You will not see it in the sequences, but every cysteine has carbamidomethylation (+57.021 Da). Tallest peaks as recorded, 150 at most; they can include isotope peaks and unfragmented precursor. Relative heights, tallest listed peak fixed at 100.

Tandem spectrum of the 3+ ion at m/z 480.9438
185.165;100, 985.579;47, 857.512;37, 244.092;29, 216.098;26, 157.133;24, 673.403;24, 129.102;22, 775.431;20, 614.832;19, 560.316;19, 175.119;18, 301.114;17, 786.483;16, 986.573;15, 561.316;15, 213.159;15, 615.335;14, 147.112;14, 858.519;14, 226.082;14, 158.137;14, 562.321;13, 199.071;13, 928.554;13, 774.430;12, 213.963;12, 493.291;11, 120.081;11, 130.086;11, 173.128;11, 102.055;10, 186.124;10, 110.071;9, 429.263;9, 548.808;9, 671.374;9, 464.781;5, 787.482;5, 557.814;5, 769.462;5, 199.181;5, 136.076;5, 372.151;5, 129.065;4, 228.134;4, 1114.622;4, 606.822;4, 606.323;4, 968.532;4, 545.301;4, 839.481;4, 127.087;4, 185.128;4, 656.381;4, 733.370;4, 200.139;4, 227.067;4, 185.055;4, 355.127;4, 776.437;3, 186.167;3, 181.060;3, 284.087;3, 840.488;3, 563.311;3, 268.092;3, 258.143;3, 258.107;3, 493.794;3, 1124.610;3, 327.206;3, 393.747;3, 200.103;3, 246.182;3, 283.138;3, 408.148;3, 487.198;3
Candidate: VINEGAALLRQEK - high, 99%
Modified residues: none
Molecular formula: C62H109N19O20
Precursor error: -0.0 ppm
Share of listed intensity explained: 71%
Backbone bonds with an ion: 10 of 12
Source protein: Serine/threonine-protein phosphatase (DPMN_027203, A0A9D4LSF6)
Neutral mass: 1439.810 Da
Fragment assignments:
185.165	a2
985.579	y9
857.512	y7
244.092	NE internal
216.098	NE-CO internal
157.133	AL-CO internal
673.403	y5
129.102	y1-H2O
614.832	y11++
560.316	y4
301.114	NEG internal
786.483	y6
213.159	b2
615.335	y11++ iso1
147.112	y1
858.519	y7 iso1
226.082	NE-H2O internal
928.554	y8
493.291	y9++
130.086	y1-NH3
102.055	imm E
429.263	y7++
548.808	y10-H2O++
671.374	y12++
464.781	y8++
787.482	y6 iso1
557.814	y10++
769.462	y6-NH3
372.151	NEGA internal
129.065	GA internal
228.134	IN internal
1114.622	y10
606.822	y11-NH3++ iso1
606.323	y11-NH3++
185.128	AL internal
656.381	y5-NH3
200.139	IN-CO internal
186.167	a2 iso1
258.143	y2-H2O
258.107	QE internal
493.794	y9++ iso1
327.206	b3
393.747	y6++
200.103	GAA internal

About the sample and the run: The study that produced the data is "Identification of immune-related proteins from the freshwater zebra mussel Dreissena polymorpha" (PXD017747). Organism of origin: Dreissena polymorpha. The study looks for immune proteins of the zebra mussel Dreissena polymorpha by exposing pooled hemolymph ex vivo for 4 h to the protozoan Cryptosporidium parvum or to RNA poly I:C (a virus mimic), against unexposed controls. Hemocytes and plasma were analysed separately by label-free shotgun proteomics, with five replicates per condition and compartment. The digestion used trypsin. Instrument: Q Exactive HF.